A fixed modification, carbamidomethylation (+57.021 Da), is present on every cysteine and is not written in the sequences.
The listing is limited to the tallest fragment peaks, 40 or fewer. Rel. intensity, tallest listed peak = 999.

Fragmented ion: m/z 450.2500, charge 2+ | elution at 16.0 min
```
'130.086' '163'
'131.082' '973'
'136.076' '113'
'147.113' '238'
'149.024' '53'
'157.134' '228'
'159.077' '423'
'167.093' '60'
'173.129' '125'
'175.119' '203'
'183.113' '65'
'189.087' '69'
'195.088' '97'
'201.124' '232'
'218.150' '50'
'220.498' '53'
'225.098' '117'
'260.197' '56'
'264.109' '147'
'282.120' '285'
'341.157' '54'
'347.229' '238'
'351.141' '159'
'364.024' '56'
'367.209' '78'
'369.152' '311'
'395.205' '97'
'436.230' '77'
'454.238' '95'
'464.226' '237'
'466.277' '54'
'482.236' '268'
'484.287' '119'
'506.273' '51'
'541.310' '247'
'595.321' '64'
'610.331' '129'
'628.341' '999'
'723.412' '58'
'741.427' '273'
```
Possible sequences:
1) SAISGHSLK | firm
Modified residues: none; Molecular formula: C38H66N12O13; Monoisotopic mass: 898.4872 Da; Error: -2.0 ppm; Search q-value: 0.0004; From protein: Kallikrein B1 (KLKB1, A0A9L0S4R5); Protein's organism: Equus caballus; Order taken from the database: S1-A2
Fragment assignments: y1-NH3 (130.09), a2 (131.08), y1 (147.11), b2 (159.08), int GH-CO (167.09), int IS-CO (173.13), int IS-H2O (183.11), int GH (195.09), int IS (201.12), int HS (225.10), y2 (260.20), int SGH-H2O (264.11), int SGH (282.12), y3 (347.23), int SGHS (369.15), int ISGH (395.21), y4-H2O (466.28), y4 (484.29), y5 (541.31), y6-H2O (610.33), y6 (628.34), y7-H2O (723.41), y7 (741.43)

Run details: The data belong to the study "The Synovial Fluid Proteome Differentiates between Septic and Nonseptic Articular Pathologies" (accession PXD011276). Origin (species): Equus caballus. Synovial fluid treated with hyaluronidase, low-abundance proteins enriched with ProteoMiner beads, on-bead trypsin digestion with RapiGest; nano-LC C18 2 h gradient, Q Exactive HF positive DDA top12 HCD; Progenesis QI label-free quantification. Sample conditions: material: synovial fluid; health: osteoarthritis; extract: ProteoMiner low-abundance protein enrichment, on-bead tryptic digest. The proteins had been digested by trypsin.